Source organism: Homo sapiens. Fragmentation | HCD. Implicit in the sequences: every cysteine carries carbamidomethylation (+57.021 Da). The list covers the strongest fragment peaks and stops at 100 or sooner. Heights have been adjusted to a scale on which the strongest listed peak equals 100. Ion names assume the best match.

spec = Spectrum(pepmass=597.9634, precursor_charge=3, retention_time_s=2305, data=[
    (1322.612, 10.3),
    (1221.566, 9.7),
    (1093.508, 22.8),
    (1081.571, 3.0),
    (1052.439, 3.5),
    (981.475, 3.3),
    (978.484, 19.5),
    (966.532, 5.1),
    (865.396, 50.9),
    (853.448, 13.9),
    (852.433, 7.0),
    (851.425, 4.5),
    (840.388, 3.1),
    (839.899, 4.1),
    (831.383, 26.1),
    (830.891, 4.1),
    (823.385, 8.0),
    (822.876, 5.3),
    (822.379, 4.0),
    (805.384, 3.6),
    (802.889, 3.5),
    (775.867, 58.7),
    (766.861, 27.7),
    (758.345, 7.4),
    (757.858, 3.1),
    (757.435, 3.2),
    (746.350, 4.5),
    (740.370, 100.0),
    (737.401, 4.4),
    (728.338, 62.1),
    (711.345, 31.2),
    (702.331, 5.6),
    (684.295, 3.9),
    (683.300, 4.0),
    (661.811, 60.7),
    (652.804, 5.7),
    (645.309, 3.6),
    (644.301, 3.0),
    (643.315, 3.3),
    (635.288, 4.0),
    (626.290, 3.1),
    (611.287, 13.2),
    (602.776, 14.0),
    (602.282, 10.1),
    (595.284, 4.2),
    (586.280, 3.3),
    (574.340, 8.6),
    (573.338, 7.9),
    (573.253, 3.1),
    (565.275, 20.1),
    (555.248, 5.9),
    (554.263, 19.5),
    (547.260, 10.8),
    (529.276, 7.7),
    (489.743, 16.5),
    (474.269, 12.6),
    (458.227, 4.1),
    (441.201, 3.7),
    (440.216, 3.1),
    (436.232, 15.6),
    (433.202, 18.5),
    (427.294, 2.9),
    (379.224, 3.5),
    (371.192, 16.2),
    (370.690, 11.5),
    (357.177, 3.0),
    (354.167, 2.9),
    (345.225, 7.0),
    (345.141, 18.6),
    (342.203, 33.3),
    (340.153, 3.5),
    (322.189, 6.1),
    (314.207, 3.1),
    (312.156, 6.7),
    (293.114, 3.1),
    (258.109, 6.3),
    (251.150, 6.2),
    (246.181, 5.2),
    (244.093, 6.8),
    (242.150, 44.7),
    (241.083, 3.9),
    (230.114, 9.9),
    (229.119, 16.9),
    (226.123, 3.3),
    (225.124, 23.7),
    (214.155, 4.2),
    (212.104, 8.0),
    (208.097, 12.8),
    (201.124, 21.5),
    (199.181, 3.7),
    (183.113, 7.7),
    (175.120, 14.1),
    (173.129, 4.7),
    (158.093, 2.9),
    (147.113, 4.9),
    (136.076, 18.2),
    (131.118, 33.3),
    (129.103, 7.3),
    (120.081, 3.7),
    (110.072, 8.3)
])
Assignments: [(110.072, "imm H"), (120.081, "imm F"), (136.076, "imm Y"), (158.093, "y1-NH3"), (173.129, "int VT-CO"), (175.120, "y1"), (183.113, "int VT-H2O"), (201.124, "int VT"), (212.104, "int TQ-H2O"), (214.155, "a2"), (225.124, "b2-NH3"), (229.119, "int EV"), (230.114, "int TQ"), (242.150, "b2"), (244.093, "int QD"), (251.150, "int LH"), (258.109, "int QE"), (293.114, "int YE"), (322.189, "y2"), (345.141, "int TQD"), (354.167, "b3-NH3"), (357.177, "int QEV"), (371.192, "b3"), (433.202, "y6++"), (436.232, "y3"), (458.227, "int QEVT"), (489.743, "y7++"), (547.260, "y8++"), (565.275, "y4"), (602.282, "y9-H2O++"), (602.776, "y9-NH3++"), (611.287, "y9++"), (652.804, "y10-H2O++"), (661.811, "y10++"), (711.345, "y11++"), (728.338, "y5"), (766.861, "y12-H2O++"), (775.867, "y12++"), (830.891, "y13-H2O++"), (831.383, "y13-NH3++"), (839.899, "y13++"), (865.396, "y6"), (978.484, "y7"), (1093.508, "y8"), (1221.566, "y9"), (1322.612, "y10")]
Suggested sequence: LQEVTQDLHYENFR, 99%
Modifications: none
Matched intensity: 63%
Bond coverage: 13 of 13
Taxon: Homo sapiens
Precursor neutral mass: 1790.868 Da
Stretches of unproven order: none